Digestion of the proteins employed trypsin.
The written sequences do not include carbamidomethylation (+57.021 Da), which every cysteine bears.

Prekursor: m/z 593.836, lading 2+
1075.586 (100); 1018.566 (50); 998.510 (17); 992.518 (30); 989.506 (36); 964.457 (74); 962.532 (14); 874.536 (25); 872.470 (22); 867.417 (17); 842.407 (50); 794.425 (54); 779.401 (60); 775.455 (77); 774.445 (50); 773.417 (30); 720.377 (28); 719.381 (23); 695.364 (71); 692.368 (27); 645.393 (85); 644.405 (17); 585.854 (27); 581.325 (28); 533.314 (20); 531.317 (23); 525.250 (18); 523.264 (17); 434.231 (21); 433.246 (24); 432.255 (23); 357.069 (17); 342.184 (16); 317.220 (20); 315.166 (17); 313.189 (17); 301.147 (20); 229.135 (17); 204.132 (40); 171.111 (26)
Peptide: LGGSVELVDIGK [0.90]
Calculated mass: 1185.6605 Da
Cleavages seen: 6 of 11
What each peak is:
* 171.111 = b(2)
* 204.132 = y(2)
* 315.166 = b(4)
* 317.220 = y(3)
* 531.317 = y(5)
* 644.405 = y(6)